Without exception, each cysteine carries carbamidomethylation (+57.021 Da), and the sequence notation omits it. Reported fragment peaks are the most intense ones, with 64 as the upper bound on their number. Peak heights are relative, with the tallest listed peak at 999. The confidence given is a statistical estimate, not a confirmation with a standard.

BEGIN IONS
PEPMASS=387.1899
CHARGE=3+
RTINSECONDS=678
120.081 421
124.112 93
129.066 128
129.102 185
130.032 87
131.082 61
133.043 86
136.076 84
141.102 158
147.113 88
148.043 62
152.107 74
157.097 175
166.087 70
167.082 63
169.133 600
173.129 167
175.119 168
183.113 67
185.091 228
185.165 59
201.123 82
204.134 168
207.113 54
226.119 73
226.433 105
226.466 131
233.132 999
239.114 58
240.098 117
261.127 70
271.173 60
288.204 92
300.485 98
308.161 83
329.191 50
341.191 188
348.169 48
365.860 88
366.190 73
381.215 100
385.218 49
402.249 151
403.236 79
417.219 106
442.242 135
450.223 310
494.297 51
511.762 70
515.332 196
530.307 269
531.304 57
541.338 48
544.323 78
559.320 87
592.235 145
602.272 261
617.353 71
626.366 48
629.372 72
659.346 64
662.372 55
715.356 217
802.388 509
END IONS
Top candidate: M[Oxidation]IPSLCTHGK (99%)
Elemental formula: C48H82N14O15S2; Calculated mass: 1158.5526 Da; Bonds covered: 8 of 9; From protein: Fibrillin-1 (FBN1, P35555); Position in protein: 1034-1043; Species: Homo sapiens; Measured neutral mass: 1158.548 Da; Stretches of unproven order: M1-I2
Annotation: {"129.102": "y_1-H2O+", "133.043": "C(cam) immonium", "147.113": "y_1+", "204.134": "y_2+", "233.132": "a_2+", "261.127": "b_2+", "300.485": "y_8+++", "341.191": "y_3+", "365.860": "p-CH4SO+++", "381.215": "b_4-CH4SO+", "442.242": "y_4+", "450.223": "y_8++", "494.297": "b_5-CH4SO+", "602.272": "y_5+", "715.356": "y_6+", "802.388": "y_7+"}

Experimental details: Sample organism: Homo sapiens. Sample conditions: material: decellularized placental extracellular matrix. The digest was prepared with trypsin. The mass spectrometer was Orbitrap Exploris 480.